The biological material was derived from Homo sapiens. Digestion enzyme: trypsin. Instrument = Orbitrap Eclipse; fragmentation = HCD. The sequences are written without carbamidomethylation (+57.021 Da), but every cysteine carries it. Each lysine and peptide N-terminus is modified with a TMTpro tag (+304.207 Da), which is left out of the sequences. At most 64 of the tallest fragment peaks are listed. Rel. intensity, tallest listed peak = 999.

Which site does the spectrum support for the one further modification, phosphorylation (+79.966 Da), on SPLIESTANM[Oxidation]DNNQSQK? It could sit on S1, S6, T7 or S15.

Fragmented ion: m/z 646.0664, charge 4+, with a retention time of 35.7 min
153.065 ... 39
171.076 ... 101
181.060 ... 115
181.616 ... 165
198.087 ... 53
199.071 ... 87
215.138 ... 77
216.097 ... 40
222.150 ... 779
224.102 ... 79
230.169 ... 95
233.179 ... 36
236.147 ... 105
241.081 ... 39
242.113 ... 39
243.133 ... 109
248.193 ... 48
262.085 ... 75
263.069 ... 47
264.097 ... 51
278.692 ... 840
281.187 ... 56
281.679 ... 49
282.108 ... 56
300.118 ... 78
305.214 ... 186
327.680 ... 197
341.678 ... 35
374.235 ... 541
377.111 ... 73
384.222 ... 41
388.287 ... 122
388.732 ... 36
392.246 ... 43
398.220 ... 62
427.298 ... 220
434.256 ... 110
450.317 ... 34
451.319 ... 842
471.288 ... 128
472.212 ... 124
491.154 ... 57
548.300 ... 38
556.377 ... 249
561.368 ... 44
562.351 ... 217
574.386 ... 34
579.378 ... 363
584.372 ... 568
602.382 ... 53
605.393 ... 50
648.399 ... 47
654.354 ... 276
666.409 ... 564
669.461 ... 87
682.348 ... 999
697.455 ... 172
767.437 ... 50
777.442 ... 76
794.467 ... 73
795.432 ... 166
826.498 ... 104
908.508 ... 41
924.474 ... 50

Ion(s) b1 at 472.212, b3 at 682.348 and b4 at 795.432: match for S1, no match for S6. The ions b1 at 472.212, b3 at 682.348 and b4 at 795.432 fit S1 and not T7. A modification at S1 accounts for y3 at 666.409, b3 at 682.348 and b4 at 795.432, whereas one at S15 does not. Modification site S1, peptide S[Phospho]PLIESTANM[Oxidation]DNNQSQK.

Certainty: confident
What each peak is: 682.348 [b3], 451.319 [y1], 584.372 [b3-H3PO4], 666.409 [y3], 579.378 [y2], 654.354 [a3], 562.351 [y2-NH3], 305.214 [cleaved tag], 697.455 [b4-H3PO4], 795.432 [b4], 471.288 [b2-H3PO4], 472.212 [b1], 243.133 [internal-IE], 826.498 [b5-H3PO4], 215.138 [internal-IE-CO], 777.442 [y4-NH3], 262.085 [internal-NM[Oxidation]], 377.111 [internal-NM[Oxidation]D], 794.467 [y4], 491.154 [internal-NM[Oxidation]DN], 198.087 [internal-QS-H2O], 924.474 [b5], 767.437 [a4], 281.679 [y2-NH3(2+)], 648.399 [y3-H2O], 263.069 [internal-M[Oxidation]D], 561.368 [y2-H2O], 908.508 [y5], 216.097 [internal-QS], 388.732 [y4-H2O(2+)]